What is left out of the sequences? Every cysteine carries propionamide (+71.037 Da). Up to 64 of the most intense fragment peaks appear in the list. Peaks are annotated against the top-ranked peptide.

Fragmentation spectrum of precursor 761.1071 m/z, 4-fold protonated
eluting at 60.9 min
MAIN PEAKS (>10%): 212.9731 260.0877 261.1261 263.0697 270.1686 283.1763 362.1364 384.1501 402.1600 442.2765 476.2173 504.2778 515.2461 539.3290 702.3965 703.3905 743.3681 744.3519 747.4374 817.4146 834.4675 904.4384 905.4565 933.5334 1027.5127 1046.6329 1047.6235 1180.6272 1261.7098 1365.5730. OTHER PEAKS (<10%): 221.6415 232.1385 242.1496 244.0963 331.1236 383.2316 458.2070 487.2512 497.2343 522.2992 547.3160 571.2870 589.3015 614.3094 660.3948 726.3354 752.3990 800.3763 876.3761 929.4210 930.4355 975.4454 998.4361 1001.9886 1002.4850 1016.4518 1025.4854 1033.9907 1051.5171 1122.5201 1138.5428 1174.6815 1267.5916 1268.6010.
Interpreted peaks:
y5+ 539.3290
y5++ 270.1686
y4+ 442.2765
y6+ 702.3965
b5+ 402.1600
y8+ 904.4384
b6+ 515.2461
b3+ 260.0877
int VDM[Oxidation] 362.1364
int PGK 283.1763
y7+ 817.4146
b5-H2O+ 384.1501
b9+ 876.3761
y18++ 1033.9907
b10+ 975.4454
y9+ 1051.5171
y10+ 1138.5428
y18-CH4SO++ 13C 1002.4850
y18-NH3++ 1025.4854
a6+ 487.2512
b4+ 331.1236
y11+ 13C 1268.6010
b7+ 614.3094
y5-NH3+ 522.2992
y18-CH4SO++ 1001.9886
y11+ 1267.5916
b6-H2O+ 497.2343
y2+ 232.1385
y4++ 221.6415
Peptide: SGDAAIVDM[Oxidation]VPGKPM[Oxidation]CVESFSDYPPLGR
Reliability: high, 99%
PTMs: oxidation on M9 and oxidation on M15; Elemental formula: C131H205N33O44S3; Monoisotopic mass: 3040.3980 Da; Error: +0.4 ppm; Measured neutral mass: 3040.399 Da; Stretches of unproven order: S1-D3, D8-M9, P11-V17, P25-L26, G27-R28
Probable second peptide in the scan: LM[Oxidation]SQIVSSITASLR [z=2] - b2+ 261.1261, b4+ 476.2173, y5+ 547.3160, b5+ 589.3015, y7+ 747.4374, y8+ 834.4675, y9+ 933.5334, y11+ 1174.6815, y12+ 1261.7098

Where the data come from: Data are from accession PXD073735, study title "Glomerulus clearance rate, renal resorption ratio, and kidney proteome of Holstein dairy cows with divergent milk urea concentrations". The specimen is from Bos taurus. Sample conditions: strain: German Holstein; material: kidney cortex and medulla; medium: total mixed ration, 15% crude protein. Cleaved with trypsin. Acquired on Q Exactive HF.